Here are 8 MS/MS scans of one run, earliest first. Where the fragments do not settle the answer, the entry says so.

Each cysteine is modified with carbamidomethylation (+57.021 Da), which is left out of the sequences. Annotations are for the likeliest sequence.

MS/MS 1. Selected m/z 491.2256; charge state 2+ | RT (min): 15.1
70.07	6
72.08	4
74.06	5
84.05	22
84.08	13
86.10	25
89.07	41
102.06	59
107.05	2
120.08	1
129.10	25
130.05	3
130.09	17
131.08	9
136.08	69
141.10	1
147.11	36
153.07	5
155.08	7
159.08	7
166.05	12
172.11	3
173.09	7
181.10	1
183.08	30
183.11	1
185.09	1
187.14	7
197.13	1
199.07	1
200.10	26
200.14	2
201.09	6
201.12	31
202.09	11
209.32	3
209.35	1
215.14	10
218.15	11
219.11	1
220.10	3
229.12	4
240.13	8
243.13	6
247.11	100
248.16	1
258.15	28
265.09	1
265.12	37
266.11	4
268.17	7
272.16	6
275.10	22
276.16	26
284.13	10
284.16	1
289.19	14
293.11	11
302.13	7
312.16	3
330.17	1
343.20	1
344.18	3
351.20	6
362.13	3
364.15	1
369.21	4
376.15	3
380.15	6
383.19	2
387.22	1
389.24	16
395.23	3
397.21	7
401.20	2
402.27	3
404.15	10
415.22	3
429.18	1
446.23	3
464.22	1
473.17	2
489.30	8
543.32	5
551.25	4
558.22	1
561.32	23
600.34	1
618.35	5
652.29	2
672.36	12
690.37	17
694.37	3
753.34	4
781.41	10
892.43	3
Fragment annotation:
mz,ion
102.06,immonium E
147.11,y1
201.12,a2
258.15,y2-H2O
276.16,y2
86.10,immonium L/I
129.10,y1-H2O
84.05,immonium E-H2O
130.09,y1-NH3
84.08,immonium K-NH3
74.06,immonium T
753.34,y7
229.12,b2
551.25,y5
312.16,b3-H2O
652.29,y6
330.17,b3
464.22,y4
Interpretation: DLTTSGMEK 85%
Chemical formula: C39H68N10O17S; Monoisotopic mass: 980.4485 Da; Mass error: -12.0 ppm; Bond coverage: 6 of 8; Source protein: Microtubule associated protein 1B (MAP1B, A0ABI7Y8G7); Position in protein: 1852-1860; Observed mass: 980.437 Da; Residues whose order the peaks leave open: D1-L2, G6-M7

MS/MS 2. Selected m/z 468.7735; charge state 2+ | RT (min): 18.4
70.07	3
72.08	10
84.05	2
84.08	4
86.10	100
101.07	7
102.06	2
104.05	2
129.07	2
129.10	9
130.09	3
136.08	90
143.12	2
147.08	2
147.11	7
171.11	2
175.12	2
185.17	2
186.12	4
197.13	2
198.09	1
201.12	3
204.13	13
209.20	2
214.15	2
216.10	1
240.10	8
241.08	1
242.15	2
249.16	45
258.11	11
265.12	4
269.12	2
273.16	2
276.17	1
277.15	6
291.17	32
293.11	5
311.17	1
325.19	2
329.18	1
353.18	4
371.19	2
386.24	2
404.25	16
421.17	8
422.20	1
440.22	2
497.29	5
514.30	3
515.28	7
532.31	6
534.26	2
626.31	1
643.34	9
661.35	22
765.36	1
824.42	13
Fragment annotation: no ion series assigned
Interpretation: no reliable match
Observed mass: 935.532 Da
Some peaks fit a peptide that may have been co-isolated: LYEQLSGK/2 at m/z 469.25, with y1 147.11, y2 204.13, b2 277.15, y3 291.17, y4 404.25, y5 532.31, b4 534.26, y6 661.35, y7 824.42

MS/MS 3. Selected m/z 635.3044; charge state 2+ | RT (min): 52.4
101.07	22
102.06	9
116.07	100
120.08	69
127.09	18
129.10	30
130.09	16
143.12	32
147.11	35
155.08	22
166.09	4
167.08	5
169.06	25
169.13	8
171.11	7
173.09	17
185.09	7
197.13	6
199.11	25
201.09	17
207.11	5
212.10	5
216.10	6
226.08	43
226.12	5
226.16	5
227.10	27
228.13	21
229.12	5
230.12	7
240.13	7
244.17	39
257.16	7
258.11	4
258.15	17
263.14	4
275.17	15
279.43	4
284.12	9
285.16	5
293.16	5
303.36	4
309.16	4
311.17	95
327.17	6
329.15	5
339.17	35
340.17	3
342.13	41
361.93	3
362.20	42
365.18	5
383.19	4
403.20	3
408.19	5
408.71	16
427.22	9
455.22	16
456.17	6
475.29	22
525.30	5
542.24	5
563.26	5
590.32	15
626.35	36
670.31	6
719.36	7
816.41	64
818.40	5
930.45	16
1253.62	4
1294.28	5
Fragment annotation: no ion series assigned
Interpretation: unknown
Observed mass: 1268.594 Da

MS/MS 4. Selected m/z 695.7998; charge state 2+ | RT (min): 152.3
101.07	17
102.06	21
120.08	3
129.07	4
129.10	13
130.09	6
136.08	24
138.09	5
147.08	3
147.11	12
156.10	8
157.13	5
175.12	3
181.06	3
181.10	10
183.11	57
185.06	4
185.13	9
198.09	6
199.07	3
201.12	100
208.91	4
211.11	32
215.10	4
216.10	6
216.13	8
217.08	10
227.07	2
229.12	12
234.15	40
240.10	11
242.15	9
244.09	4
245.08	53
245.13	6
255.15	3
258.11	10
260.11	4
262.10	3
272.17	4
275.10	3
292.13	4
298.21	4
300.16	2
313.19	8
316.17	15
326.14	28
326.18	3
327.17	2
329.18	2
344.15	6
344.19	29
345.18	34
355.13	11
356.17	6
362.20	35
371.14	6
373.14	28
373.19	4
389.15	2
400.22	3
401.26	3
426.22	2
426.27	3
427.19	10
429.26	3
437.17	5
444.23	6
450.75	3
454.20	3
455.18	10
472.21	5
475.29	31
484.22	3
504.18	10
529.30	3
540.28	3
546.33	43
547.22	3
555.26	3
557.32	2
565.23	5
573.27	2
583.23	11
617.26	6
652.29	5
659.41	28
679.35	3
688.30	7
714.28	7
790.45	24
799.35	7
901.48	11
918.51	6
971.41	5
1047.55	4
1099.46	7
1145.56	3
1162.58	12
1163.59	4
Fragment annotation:
mz,ion
136.08,immonium Y
101.07,immonium Q
799.35,y6
1099.46,y9
971.41,y8
652.29,y5
292.13,b2
272.17,y2
175.12,y1
120.08,immonium F
275.10,b2-NH3
255.15,y2-NH3
Interpretation: YQQGDFGYCPR 60%
Observed mass: 1389.585 Da

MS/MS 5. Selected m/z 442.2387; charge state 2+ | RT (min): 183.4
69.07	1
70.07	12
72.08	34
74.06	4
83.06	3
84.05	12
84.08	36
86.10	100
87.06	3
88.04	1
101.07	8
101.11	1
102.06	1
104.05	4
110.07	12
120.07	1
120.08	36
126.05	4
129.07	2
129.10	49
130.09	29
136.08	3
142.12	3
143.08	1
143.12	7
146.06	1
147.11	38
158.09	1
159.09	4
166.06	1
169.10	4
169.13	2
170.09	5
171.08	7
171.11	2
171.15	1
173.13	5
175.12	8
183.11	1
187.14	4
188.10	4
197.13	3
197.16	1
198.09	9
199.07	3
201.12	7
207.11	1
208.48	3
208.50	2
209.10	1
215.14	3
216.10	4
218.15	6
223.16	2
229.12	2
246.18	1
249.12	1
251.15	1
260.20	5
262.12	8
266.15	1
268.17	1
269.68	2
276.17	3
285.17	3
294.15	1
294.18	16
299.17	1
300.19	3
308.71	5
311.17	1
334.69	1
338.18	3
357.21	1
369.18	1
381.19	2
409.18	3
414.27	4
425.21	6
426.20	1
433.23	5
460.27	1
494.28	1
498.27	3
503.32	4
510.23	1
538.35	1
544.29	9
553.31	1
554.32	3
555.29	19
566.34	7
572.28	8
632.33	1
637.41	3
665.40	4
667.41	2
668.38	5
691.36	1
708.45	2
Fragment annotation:
mz,ion
86.10,immonium L/I
129.10,y1-H2O
147.11,y1
84.08,immonium K-NH3
120.08,immonium F
130.09,y1-NH3
555.29,y5
294.18,y2
84.05,immonium Q-NH3
198.09,b2-H2O
101.07,a1
262.12,internal GGF
572.28,b6-H2O
143.12,internal LG-CO
201.12,internal SL
425.21,b5-H2O
668.38,y6
433.23,precursor-H2O 2+
173.13,internal SL-CO
188.10,a2
216.10,b2
276.17,y2-H2O
498.27,y4
199.07,b2-NH3
171.11,internal LG
101.11,immonium K
334.69,y6 2+
311.17,b3-H2O
426.20,b5-NH3
369.18,b4-NH3
183.11,internal SL-H2O
Interpretation: QSLGGFFK 80%
Observed mass: 882.463 Da

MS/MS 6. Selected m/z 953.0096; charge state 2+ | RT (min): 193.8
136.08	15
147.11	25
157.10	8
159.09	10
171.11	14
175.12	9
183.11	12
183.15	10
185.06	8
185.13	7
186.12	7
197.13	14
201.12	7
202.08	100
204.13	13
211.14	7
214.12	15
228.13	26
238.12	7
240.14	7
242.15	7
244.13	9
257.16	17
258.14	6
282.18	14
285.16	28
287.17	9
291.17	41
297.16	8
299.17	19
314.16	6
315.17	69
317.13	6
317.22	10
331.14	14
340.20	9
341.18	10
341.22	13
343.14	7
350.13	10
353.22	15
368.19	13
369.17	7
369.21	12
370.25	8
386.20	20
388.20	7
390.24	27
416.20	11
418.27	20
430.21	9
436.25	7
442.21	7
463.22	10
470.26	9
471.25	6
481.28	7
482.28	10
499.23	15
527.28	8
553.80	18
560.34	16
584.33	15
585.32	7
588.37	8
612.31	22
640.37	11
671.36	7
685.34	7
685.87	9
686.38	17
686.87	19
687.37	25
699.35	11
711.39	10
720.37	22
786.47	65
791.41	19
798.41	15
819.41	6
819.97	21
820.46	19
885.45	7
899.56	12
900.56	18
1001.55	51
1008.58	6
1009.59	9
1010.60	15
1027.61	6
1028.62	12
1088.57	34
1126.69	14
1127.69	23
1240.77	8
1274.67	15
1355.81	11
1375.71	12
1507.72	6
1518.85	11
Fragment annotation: no ion series assigned
Interpretation: no peptide assigned
Observed mass: 1904.005 Da
Some peaks fit a peptide that may have been co-isolated: SNLAYDIVQLPTGLTGIK/2 at m/z 952.03, with y1 147.11, b2 202.08, b3 315.17, y3 317.22, b4 386.20, y4 418.27, y6 588.37, y8 786.47, y9 899.56, y10 1027.61, y11 1126.69

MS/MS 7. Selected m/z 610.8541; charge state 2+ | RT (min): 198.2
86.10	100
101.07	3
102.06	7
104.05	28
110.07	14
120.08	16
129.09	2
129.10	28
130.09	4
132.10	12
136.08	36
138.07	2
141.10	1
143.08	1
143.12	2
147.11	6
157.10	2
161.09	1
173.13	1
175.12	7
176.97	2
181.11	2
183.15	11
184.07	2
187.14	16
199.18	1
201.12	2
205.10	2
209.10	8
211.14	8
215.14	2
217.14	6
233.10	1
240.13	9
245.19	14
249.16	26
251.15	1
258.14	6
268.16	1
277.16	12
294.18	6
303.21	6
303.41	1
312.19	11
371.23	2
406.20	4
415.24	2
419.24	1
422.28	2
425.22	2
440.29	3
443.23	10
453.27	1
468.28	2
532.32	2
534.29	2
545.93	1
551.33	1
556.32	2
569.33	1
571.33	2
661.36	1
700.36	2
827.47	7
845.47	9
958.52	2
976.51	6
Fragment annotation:
mz,ion
86.10,immonium L/I
136.08,immonium Y
104.05,immonium M
249.16,a2
187.14,internal IT-CO
245.19,y2
277.16,b2
132.10,y1
183.15,internal PI-CO
312.19,internal PIT
443.23,internal PITM
845.47,b7
240.13,internal EK-H2O
211.14,internal PI
827.47,b7-H2O
102.06,immonium E
258.14,internal EK
294.18,internal PIT-H2O
976.51,b8
406.20,b3
440.29,internal KPIT
534.29,b4
556.32,internal PITML
205.10,internal TM-CO
371.23,internal LEK
215.14,internal IT
468.28,internal LEKP
958.52,b8-H2O
233.10,internal TM
Interpretation: YLEKPITMLL 75%
Observed mass: 1219.694 Da

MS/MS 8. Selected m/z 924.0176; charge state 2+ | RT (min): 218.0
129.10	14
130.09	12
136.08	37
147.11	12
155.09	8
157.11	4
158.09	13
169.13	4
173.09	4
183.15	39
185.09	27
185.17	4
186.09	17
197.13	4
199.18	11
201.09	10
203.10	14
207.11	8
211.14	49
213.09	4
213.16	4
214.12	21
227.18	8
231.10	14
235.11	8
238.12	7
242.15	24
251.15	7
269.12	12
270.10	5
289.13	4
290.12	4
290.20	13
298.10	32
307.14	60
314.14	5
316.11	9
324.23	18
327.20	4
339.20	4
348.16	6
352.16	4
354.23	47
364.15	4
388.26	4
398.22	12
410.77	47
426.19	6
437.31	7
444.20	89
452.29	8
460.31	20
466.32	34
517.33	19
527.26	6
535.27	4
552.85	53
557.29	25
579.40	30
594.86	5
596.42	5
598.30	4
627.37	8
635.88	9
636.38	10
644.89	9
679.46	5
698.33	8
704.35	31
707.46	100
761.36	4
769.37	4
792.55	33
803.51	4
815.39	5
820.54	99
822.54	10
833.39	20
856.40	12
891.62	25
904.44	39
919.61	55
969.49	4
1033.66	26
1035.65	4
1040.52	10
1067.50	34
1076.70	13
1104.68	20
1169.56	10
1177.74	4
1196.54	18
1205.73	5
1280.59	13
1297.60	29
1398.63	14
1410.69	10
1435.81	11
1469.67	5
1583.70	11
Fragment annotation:
mz,ion
136.08,immonium Y
1297.60,y12
324.23,b3
129.10,y1-H2O
1280.59,y12-NH3
147.11,y1
130.09,y1-NH3
856.40,y8
199.18,a2
1410.69,y13
1040.52,y10
1169.56,y11
698.33,y6
227.18,b2
437.31,b4
769.37,y7
535.27,y5
969.49,y9
Interpretation: LLPLLQEALSAYSDSVK 90%
Chemical formula: C84H139N19O27; Monoisotopic mass: 1846.0088 Da; Mass error: +6.4 ppm; Bond coverage: 12 of 16; Source protein: DHHA2 domain-containing protein (PRUNE1, A0ABI8A2M2); Position in protein: 356-372; Observed mass: 1846.021 Da; Residues whose order the peaks leave open: S13-V16

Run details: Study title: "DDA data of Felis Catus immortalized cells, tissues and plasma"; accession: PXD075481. The sample analysed here came from Felis catus. Conditions of this sample: material: brain tissue; health: healthy. The proteins underwent trypsin digestion. Mass spectrometer: Q Exactive HF. Fragmentation method: HCD.